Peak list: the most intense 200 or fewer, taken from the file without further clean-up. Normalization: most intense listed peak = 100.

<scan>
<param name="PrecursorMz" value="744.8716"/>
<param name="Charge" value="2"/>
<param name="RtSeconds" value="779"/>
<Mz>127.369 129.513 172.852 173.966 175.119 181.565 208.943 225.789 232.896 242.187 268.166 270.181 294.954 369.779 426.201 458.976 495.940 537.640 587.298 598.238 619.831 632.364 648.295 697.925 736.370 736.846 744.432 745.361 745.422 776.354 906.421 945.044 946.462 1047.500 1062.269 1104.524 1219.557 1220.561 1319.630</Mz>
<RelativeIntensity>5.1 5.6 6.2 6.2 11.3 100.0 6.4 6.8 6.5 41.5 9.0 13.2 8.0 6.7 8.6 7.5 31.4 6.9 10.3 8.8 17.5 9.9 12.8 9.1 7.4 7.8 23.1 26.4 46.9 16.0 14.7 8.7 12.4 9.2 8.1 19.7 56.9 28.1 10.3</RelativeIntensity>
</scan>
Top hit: K(+42.01)VDGTK(+42.01)QSEEQR 90%
Mods: acetylation on K1 and acetylation on K6
Theoretical neutral mass: 1487.7216 Da
Error: +4.7 ppm
Protein's organism: Saccharomyces cerevisiae
Residues the ladder does not order: K1-V2, S8-Q11
Assigned peaks:
m/z 175.119: y1
m/z 242.187: a2
m/z 270.181: b2
m/z 648.295: y5
m/z 776.354: y6
m/z 946.462: y7
m/z 1047.500: y8
m/z 1104.524: y9
m/z 1219.557: y10
m/z 1220.561: y10+i

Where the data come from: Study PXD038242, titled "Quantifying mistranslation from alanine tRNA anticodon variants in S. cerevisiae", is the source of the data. This one is from Saccharomyces cerevisiae. Experimental condition: material: cells; medium: medium lacking leucine and uracil. Proteolysis: trypsin. Instrument = Orbitrap Eclipse; fragmentation = HCD.